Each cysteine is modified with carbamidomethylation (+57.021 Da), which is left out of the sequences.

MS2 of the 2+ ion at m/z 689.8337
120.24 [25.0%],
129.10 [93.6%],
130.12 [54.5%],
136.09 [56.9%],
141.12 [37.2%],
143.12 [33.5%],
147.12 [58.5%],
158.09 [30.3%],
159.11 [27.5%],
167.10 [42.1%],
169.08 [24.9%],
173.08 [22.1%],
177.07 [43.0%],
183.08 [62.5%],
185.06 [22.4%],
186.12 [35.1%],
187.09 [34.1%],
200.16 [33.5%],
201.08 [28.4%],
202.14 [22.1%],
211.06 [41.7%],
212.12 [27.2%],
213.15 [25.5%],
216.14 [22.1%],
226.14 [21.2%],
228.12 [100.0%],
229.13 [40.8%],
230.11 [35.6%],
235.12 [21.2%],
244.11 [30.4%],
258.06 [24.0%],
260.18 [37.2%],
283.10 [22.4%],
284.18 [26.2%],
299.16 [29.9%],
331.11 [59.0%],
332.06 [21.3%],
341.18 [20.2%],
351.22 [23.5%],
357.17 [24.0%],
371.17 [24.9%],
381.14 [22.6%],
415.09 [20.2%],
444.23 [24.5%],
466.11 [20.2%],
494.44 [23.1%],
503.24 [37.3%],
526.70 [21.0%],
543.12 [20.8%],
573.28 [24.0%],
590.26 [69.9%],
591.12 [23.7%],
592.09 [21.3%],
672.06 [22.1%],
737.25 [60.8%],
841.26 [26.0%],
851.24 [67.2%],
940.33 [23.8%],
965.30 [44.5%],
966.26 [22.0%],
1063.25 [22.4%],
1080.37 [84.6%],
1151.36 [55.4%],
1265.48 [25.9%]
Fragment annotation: [(147.12, "y1 +K"), (260.18, "y2 +I"), (503.24, "y4 +NE"), (590.26, "y5 +S"), (737.25, "y6 +F"), (851.24, "y7 +N"), (965.30, "y8 +N"), (1080.37, "y9 +N(+0.98)"), (1151.36, "y10 +A"), (1265.48, "y11 +N"), (228.12, "b2 +IN"), (299.16, "b3 +A"), (129.10, "y1-18"), (371.17, "y3-18"), (573.28, "y5-17"), (211.06, "b2-17"), (200.16, "a2"), (120.24, "immonium F"), (591.12, "y5 M+1"), (966.26, "y8 M+1")]
Top hit: INAN(+0.98)NNFSNEIK
Conf.: 0.50
Other possibilities: INANN(+0.98)NFSNEIK - 0.40; INANNN(+0.98)FSNEIK - 0.05
The peaks do not settle the modification site.
Precursor neutral mass: 1377.653 Da

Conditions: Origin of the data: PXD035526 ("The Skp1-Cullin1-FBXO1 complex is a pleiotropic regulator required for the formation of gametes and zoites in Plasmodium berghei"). Derived from Plasmodium berghei anka. Formaldehyde-fixed parasites lysed in RIPA, anti-HA magnetic bead immunoprecipitation, on-bead urea reduction/alkylation and trypsin digestion, C18 desalting; nanoLC-ESI-MS/MS DDA on Q Exactive Plus or Orbitrap Fusion Lumos, 90 min C18 gradient. Sample conditions: strain: ANKA; extract: anti-HA co-immunoprecipitation. Fragment masses are of low resolution, good to about 0.5 m/z.